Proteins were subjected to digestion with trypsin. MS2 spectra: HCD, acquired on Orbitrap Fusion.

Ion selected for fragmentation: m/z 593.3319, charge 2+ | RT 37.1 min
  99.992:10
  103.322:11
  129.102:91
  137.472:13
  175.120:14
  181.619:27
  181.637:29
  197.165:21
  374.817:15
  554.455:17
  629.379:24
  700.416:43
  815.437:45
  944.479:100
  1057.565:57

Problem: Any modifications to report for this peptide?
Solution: The answer is no.

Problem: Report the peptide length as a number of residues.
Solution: 11 residues in total.

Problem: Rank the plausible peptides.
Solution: KIEDAVNAAVR
Confidence: confident, 99%
Alternatives: none

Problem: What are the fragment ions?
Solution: {"y1": 175.120, "y6": 629.379, "y7": 700.416, "y8": 815.437, "y9": 944.479, "y10": 1057.565}

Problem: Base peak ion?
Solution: Peak at m/z 944.479, assigned y9: the last 9 residues (EDAVNAAVR), charge 1+.

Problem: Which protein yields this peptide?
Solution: Cytosolic enolase 3 (ENO3, Q9ZW34), residues 15 to 25 (not unique: other genes encoding it, 2).

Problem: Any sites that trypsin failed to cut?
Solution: 1, C-terminal to K1.